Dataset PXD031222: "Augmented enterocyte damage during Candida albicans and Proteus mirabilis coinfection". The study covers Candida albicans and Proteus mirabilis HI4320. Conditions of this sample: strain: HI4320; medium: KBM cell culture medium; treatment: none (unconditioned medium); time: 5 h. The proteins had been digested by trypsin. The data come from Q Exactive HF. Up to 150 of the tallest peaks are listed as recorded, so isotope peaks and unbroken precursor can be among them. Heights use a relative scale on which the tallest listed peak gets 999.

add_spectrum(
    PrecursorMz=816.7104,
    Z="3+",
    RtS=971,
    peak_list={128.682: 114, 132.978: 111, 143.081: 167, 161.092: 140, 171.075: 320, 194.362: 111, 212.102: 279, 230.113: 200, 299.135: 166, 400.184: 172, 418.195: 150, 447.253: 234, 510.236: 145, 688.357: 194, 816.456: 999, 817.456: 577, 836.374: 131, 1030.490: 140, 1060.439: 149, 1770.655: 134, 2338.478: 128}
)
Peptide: STQTLNNANAHEHHGHHDAGATK, probability 60%
Measured neutral mass: 2447.109 Da
Explained peaks: 447.253 (y5) | 1030.490 (y10) | 418.195 (b4) | 836.374 (y16-H2O++) | 171.075 (b2-H2O) | 299.135 (b3-H2O) | 400.184 (b4-H2O) | 161.092 (a2) | 212.102 (int TQ-H2O) | 230.113 (int TQ)